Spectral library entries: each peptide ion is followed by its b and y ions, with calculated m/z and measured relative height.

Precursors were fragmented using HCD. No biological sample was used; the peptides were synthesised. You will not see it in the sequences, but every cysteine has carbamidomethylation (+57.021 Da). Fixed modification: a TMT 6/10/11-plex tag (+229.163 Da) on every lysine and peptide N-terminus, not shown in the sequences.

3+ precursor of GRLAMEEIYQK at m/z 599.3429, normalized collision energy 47
376.276 (100%) y1
508.773 (67%) b7²⁺
444.252 (61%) b6²⁺
504.334 (55%) y2
667.398 (40%) y3
222.150 (34%) b2²⁺
1016.540 (31%) b7
887.497 (25%) b6
379.731 (13%) b5²⁺
314.211 (12%) b4²⁺
565.315 (12%) b8²⁺
443.293 (11%) b2
627.414 (9%) b4
287.192 (8%) b1
758.454 (7%) b5
780.482 (6%) y4
278.692 (4%) b3²⁺
556.377 (3%) b3
909.524 (3%) y5
1129.624 (3%) b8
710.876 (2%) b10²⁺
1292.687 (2%) b9

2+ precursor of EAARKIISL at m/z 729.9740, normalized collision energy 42
550.871 (100%) y8²⁺
359.213 (85%) b1
564.369 (77%) b6²⁺
657.388 (69%) b4
620.911 (61%) b7²⁺
430.250 (53%) b2
507.827 (46%) b5²⁺
1100.735 (34%) y8
501.287 (30%) b3
802.560 (25%) y5
664.427 (17%) b8²⁺
219.134 (13%) y2
332.218 (6%) y3

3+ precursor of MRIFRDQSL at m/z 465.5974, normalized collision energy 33
524.800 (100%) b6²⁺
132.102 (36%) y1
259.160 (32%) b2²⁺
219.134 (26%) y2
765.389 (15%) y6
878.473 (12%) y7
467.286 (11%) b5²⁺
361.211 (8%) b1
347.193 (5%) y3
389.236 (5%) b4²⁺

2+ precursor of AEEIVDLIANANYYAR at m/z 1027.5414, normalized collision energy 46
559.292 (100%) b3
430.250 (89%) b2
301.207 (77%) b1
886.472 (77%) b6
175.119 (74%) y1
672.377 (40%) b4
999.556 (18%) b7
246.156 (15%) y2
771.445 (12%) b5
409.219 (11%) y3
1168.611 (11%) y10
572.283 (8%) y4
757.363 (6%) y6
686.326 (4%) y5
942.443 (4%) y8
871.406 (3%) y7
1055.527 (2%) y9
1112.640 (2%) b8
1283.638 (1%) y11

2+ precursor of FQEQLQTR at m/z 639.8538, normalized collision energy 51
505.297 (100%) b2
377.239 (96%) b1
634.340 (83%) b3
175.119 (82%) y1
762.398 (40%) b4
276.167 (18%) y2
645.368 (12%) y5
404.225 (10%) y3
517.309 (10%) y4
774.410 (4%) y6
902.469 (4%) y7
875.482 (3%) b5

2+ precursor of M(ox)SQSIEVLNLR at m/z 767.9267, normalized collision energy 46
175.119 (100%) y1
614.398 (39%) y5
1071.616 (23%) y9
288.203 (20%) y2
1158.648 (20%) y10
515.330 (17%) y4
402.246 (13%) y3
856.525 (13%) y7
679.328 (12%) b4
943.557 (12%) y8
743.441 (10%) y6
921.455 (9%) b6
792.412 (6%) b5
377.206 (5%) b1
592.296 (5%) b3
464.238 (4%) b2

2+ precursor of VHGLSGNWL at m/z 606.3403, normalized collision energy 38
894.500 (100%) b7
523.319 (66%) b3
447.753 (60%) b7²⁺
636.403 (48%) b4
466.298 (46%) b2
390.732 (43%) b6²⁺
329.239 (42%) b1
362.221 (34%) b5²⁺
318.705 (26%) b4²⁺
780.457 (21%) b6
318.181 (16%) y2
723.435 (16%) b5
540.793 (9%) b8²⁺
132.102 (4%) y1
1080.579 (2%) b8